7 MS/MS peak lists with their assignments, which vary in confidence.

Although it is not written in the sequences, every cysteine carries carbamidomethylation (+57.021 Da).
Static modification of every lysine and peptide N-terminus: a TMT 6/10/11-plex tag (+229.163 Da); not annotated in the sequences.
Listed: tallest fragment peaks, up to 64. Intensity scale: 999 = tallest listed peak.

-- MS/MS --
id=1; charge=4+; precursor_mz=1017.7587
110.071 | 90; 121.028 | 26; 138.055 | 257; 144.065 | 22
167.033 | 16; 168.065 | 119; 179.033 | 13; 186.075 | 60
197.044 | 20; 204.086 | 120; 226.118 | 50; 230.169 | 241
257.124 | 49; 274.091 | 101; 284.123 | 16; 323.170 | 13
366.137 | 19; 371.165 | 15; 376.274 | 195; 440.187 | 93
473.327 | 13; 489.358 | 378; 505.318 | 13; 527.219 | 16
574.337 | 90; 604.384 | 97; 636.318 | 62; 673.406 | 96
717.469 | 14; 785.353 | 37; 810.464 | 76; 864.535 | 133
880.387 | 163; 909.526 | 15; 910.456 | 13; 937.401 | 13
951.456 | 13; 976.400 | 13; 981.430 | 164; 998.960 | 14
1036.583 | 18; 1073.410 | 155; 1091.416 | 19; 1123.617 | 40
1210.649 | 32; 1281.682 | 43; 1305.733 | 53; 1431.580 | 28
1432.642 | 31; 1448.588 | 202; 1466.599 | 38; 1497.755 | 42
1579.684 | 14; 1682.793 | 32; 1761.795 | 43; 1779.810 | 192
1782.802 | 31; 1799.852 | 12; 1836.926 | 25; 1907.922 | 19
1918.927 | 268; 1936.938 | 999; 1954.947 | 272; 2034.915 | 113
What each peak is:
230.169  whole tag
376.274  y1
981.430  b6
880.387  b5
673.406  y4-H3PO4
574.337  y3-H3PO4
110.071  imm. H
810.464  y5-H3PO4
636.318  b3
1305.733  y10-H3PO4
785.353  b11++
1682.793  b12
1432.642  b10
909.526  y6-H3PO4
505.318  y2
Candidate: YQDEDTPPQEHISPQITNEVIGPELVHVS(+79.97)EK at M+1
Confidence: fairly confident

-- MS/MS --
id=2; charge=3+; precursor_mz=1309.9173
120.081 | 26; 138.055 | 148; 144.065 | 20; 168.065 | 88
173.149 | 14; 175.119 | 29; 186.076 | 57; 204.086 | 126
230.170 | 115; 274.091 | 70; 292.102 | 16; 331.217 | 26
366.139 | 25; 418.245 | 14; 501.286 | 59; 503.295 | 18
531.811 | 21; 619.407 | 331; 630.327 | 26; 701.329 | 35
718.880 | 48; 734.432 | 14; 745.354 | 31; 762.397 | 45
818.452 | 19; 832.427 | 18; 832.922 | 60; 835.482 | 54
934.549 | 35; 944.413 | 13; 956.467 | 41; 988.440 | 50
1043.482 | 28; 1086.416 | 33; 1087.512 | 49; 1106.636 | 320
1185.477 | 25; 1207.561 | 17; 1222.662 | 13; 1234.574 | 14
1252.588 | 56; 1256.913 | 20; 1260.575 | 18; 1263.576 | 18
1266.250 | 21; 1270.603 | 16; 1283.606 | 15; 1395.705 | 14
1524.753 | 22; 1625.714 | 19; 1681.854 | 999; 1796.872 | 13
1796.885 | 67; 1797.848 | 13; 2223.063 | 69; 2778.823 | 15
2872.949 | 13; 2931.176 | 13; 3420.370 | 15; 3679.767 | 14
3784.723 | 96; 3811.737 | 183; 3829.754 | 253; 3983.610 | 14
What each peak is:
1681.854  y14
619.407  y3
1106.636  y8
230.170  whole tag
1796.885  y15
832.922  y14-NH3++
501.286  b3-H3PO4
835.482  y5
988.440  b7-H3PO4
1087.512  b8-H3PO4
718.880  y11++
762.397  y12++
934.549  y6
1086.416  b7
745.354  b5-H3PO4
175.119  y1
331.217  b1
120.081  imm. F
630.327  b4-H3PO4
1185.477  b8
818.452  y5-NH3
832.427  y14-H2O++
503.295  y7++
734.432  y4
1234.574  b9-H3PO4
418.245  y5++
Candidate: TTS(+79.97)EDNEVFGEADANQNN(+0.98)GTSSQDTAVTDSKR
Confidence: fairly confident

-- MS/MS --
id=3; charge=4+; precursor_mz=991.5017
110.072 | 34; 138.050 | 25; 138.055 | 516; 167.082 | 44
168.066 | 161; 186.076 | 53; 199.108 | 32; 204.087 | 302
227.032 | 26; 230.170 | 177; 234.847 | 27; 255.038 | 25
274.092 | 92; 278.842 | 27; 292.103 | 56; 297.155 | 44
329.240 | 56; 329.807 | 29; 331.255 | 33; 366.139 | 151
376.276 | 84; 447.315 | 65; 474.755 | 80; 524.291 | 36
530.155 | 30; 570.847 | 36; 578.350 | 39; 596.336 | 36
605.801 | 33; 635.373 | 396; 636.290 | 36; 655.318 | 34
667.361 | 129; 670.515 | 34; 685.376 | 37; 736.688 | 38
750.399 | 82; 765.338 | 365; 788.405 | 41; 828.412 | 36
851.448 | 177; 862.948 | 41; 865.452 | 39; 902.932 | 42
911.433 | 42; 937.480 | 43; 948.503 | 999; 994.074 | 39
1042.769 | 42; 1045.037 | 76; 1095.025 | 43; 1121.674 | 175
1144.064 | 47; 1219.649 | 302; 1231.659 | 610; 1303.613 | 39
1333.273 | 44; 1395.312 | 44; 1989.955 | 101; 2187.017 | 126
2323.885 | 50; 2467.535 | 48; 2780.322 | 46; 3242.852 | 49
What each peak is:
948.503  y7
1231.659  y10
635.373  y4
765.338  b5
1219.649  b7
230.170  whole tag
851.448  y6
1121.674  b7-H3PO4
667.361  b5-H3PO4
2187.017  b17-H2O
1989.955  b15
376.276  y1
750.399  y5
474.755  y7++
447.315  y2
329.240  b1
297.155  internal PAQ
911.433  b13++
902.932  b13-NH3++
578.350  y3
524.291  y8++
199.108  internal PT
Candidate: VS(+79.97)GPDPKPGSNCSPAQSVLSEVPSVPTN(+0.98)GMAK
Confidence: fairly confident

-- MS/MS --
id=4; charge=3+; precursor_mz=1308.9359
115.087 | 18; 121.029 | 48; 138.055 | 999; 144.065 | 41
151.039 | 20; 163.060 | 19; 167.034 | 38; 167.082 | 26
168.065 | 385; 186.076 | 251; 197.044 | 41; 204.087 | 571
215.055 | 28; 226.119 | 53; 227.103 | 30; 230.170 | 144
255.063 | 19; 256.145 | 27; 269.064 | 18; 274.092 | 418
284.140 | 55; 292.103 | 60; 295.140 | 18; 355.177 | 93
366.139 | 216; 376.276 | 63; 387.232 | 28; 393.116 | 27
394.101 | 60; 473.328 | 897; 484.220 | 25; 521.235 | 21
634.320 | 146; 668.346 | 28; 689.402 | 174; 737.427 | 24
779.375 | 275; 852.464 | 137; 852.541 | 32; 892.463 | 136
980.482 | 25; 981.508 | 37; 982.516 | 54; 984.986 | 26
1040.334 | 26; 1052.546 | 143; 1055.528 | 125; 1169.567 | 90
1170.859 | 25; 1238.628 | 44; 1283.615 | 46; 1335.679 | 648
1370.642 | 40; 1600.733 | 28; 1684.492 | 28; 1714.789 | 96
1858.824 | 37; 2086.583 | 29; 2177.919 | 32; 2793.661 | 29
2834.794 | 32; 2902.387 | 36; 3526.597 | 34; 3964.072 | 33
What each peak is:
473.328  y2
1335.679  y9
779.375  b5
689.402  y4
230.170  whole tag
1052.546  y7
852.464  y5
892.463  b6
1055.528  b7
355.177  internal PWA
1169.567  b8
376.276  y1
394.101  internal PES(+79.97)
982.516  y6 iso1
1283.615  b9
1238.628  y8
1370.642  b10
981.508  y6
668.346  y9++
393.116  internal S(+79.97)PQ
484.220  internal PWAE
Candidate: SEGFELYNNSTQNGSPES(+79.97)PQLPWAEYSEPK at M+1
Confidence: tentative
Close rivals: SEGFELYNNSTQNGS(+79.97)PESPQLPWAEYSEPK at M+1, doubtful; SEGFELYNNST(+79.97)QN(+0.98)GSPESPQLPWAEYSEPK, doubtful

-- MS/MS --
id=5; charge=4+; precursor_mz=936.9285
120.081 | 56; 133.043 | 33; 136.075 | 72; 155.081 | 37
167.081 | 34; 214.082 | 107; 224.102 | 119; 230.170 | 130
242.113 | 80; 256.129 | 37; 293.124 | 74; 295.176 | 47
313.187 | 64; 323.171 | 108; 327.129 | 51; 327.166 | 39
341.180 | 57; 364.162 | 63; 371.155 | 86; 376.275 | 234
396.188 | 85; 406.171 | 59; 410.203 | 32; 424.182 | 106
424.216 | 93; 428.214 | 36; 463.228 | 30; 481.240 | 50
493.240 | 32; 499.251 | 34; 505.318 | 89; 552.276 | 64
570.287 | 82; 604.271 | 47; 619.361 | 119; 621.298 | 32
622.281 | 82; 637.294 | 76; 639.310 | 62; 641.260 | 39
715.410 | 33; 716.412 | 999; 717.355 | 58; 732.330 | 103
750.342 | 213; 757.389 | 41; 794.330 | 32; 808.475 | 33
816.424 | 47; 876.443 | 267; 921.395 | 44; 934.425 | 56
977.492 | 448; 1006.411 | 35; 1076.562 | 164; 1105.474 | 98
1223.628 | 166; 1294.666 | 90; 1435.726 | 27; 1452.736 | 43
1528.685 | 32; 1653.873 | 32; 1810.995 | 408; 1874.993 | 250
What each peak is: -
Candidate: none found

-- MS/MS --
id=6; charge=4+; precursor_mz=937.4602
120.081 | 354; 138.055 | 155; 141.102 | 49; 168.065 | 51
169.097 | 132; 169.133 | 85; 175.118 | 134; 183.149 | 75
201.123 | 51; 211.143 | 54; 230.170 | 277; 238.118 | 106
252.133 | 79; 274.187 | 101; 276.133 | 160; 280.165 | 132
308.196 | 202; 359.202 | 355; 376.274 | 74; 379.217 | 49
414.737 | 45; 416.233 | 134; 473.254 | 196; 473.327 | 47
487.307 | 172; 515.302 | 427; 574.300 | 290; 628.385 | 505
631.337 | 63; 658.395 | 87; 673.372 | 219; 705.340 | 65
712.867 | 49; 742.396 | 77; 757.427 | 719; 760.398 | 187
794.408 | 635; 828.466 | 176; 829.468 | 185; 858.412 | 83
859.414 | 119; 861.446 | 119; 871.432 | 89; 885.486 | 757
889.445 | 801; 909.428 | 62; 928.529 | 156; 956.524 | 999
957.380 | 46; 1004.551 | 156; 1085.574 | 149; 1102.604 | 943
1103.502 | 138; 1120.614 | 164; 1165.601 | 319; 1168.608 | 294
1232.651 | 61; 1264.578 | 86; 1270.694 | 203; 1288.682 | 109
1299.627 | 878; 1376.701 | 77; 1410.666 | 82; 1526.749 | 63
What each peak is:
1299.627  y11
889.445  b6
794.408  y6
1168.608  b9-H3PO4
574.300  b3
230.170  whole tag
673.372  b4
473.254  b2
760.398  b5
1085.574  b8
1103.502  y9
175.118  y1
861.446  a6
274.187  y2
871.432  b6-H2O
1410.666  y12-NH3
742.396  b5-H2O
705.340  y12-H2O++
1526.749  y13
631.337  y5
909.428  y7
Candidate: QDTVSEPVT(+79.97)PASLAALQSDVQPVGHDYVEEVR at M+1
Confidence: leaning
Close rivals: QDTVSEPVTPAS(+79.97)LAALQSDVQPVGHDYVEEVR at M+1, doubtful; QDTVSEPVTPASLAALQS(+79.97)DVQPVGHDYVEEVR at M+1, doubtful
Localization is not certain.

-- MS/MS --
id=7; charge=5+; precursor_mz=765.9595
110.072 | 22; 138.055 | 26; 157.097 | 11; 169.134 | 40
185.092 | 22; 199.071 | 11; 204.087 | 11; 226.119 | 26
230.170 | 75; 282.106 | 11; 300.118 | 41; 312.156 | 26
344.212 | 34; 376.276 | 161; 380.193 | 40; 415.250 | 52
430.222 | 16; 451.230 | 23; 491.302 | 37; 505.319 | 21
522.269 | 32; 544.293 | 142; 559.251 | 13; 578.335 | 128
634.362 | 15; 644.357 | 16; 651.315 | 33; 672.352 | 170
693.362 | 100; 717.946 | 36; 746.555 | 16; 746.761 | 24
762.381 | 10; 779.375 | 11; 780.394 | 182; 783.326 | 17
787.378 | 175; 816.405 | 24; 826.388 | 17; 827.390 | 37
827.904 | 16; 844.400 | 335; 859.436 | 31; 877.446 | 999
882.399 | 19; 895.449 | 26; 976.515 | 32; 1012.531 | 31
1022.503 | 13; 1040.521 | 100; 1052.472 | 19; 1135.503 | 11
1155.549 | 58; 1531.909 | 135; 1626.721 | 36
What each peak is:
877.446  y6
844.400  b6
780.394  y5
787.378  b5
672.352  b4
376.276  y1
544.293  b3
578.335  y3
693.362  y4
1040.521  b8
230.170  whole tag
1155.549  b9
415.250  b2
300.118  internal PSD
380.193  internal PGPQ
491.302  y2
1626.721  b14
344.212  b1
976.515  y7
522.269  internal PGPQAA
1012.531  a8
859.436  y6-H2O
312.156  internal PVD
226.119  internal PQ
816.405  a6
451.230  internal PGPQA
185.092  internal PS
826.388  b6-H2O
430.222  y6-H2O++
644.357  a4
1022.503  b8-H2O
282.106  internal PSD-H2O
157.097  internal PS-CO
762.381  y5-H2O
Candidate: NAEQN(+0.98)GPVDGQGDNPGPQAAEQGTDTAVPSDSDK
Confidence: fairly confident

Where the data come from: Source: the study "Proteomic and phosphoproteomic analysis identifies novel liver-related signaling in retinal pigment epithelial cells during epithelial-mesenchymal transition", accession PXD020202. This one is from Homo sapiens. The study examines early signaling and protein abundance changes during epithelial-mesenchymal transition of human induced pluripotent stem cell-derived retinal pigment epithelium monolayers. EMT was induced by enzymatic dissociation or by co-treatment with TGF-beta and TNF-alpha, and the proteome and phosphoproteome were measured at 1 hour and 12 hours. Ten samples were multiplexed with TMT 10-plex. Protein cleavage by trypsin. Instrument for these spectra: Q Exactive. Fragments with a clear isotope pattern were recalculated as singly charged ions.